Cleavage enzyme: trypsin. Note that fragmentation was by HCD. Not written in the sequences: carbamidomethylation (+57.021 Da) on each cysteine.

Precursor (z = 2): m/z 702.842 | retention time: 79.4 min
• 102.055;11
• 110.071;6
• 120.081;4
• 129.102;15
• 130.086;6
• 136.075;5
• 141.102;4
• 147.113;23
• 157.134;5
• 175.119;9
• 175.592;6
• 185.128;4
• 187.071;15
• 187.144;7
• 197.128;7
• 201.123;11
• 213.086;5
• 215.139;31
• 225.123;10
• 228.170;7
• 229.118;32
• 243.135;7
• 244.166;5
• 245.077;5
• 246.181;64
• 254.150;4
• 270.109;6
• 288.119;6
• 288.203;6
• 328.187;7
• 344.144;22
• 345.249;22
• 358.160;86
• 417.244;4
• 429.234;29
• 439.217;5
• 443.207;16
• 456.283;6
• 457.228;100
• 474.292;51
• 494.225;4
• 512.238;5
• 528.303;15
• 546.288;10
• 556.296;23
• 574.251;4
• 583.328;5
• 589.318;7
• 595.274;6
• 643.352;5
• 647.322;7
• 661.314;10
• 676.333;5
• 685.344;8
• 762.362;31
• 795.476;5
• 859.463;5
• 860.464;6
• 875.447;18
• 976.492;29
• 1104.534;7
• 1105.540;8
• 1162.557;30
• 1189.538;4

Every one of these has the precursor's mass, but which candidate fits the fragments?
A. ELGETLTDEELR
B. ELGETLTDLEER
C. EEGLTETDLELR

A, peptide ELGETLTDEELR. b and y ions matched: 11 for A, 9 for B and 5 for C.

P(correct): 0.90
Fragment ions: 762.362 -> y6, 215.139 -> a2, 1162.557 -> y10, 976.492 -> y8, 875.447 -> y7, 102.055 -> a1, 661.314 -> y5, 225.123 -> b2-H2O, 546.288 -> y4, 175.119 -> y1, 1105.540 -> y9, 243.135 -> b2, 288.203 -> y2, 288.119 -> int. GET, 270.109 -> int. GET-H2O, 512.238 -> b5-H2O, 417.244 -> y3